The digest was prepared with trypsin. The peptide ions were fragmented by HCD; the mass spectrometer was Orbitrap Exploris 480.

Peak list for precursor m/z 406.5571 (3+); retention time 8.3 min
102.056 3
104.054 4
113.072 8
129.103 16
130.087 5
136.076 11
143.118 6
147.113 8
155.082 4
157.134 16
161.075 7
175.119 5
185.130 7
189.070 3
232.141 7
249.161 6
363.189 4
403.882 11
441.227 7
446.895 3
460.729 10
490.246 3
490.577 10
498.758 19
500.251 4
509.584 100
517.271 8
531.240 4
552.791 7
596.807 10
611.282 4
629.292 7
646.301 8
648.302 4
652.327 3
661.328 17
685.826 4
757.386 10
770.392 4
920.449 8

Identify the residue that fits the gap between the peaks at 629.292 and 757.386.
Observed difference: 128.094. Matching residue: lysine (K). Residue mass: 128.095.

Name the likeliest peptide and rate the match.
LALYKEHTDK, confident, 99%

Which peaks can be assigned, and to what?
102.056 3 imm(E)
104.054 4 unknown
113.072 8 unknown
129.103 16 y1-H2O
130.087 5 y1-NH3
136.076 11 imm(Y)
143.118 6 unknown
147.113 8 y1
155.082 4 unknown
157.134 16 a2
161.075 7 unknown
175.119 5 unknown
185.130 7 b2
189.070 3 unknown
232.141 7 unknown
249.161 6 unknown
363.189 4 y3
403.882 11 unknown
441.227 7 unknown
446.895 3 unknown
460.729 10 y7(2+)
490.246 3 unknown
490.577 10 unknown
498.758 19 unknown
500.251 4 y4
509.584 100 unknown
517.271 8 y8(2+)
531.240 4 unknown
552.791 7 y9(2+)
596.807 10 unknown
611.282 4 y5-H2O
629.292 7 y5
646.301 8 unknown
648.302 4 unknown
652.327 3 unknown
661.328 17 unknown
685.826 4 unknown
757.386 10 y6
770.392 4 unknown
920.449 8 y7

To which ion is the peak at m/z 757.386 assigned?
Peak at m/z 757.386, assigned y6: the last 6 residues (KEHTDK), charge 1+.

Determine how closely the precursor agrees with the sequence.
Referenced to the computed m/z of 406.5557, the error is +3.5 ppm.